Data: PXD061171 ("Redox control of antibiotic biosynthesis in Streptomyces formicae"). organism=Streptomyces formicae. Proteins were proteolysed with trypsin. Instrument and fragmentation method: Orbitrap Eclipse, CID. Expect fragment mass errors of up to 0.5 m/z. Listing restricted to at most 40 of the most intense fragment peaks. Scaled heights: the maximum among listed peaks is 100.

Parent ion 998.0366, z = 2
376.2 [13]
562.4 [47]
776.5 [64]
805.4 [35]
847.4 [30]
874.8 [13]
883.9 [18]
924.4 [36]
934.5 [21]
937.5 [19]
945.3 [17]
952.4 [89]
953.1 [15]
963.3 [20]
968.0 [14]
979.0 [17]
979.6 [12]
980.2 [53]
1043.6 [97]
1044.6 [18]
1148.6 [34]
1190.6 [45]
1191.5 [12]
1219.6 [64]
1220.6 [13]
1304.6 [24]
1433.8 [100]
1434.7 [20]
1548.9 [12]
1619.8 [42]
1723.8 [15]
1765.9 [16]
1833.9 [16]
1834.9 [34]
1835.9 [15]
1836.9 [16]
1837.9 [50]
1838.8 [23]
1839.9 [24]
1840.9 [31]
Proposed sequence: [+304.2071]-AADENFPVAPFFLPR - 99%
Modifications: a TMTpro tag on the N-terminus | Chemical formula: C89[13C]7H140N20[15N]2O24 | Mass error: +0.0 ppm | Matched intensity: 66% | Cleavages seen: 9 of 14 | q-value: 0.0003 | Observed mass: 1994.059 Da | Order not fixed by the main ion series: P7-V8, P10-L13, P14-R15
Fragment matches: 1433.8 [y12+], 1043.6 [y9+], 952.4 [b6+], 1219.6 [b9+], 776.5 [y6+], 562.4 [b3+], 1190.6 [y10+], 1619.8 [y14+], 924.4 [a6+], 805.4 [b5+], 1148.6 [b8+], 847.4 [y7+], 1304.6 [y11+], 934.5 [b6-H2O+], 1434.7 [y12+ isotope], 1044.6 [y9+ isotope], 1723.8 [b13+], 376.2 [b1+], 1220.6 [b9+ isotope], 1191.5 [y10+ isotope], 1548.9 [y13+]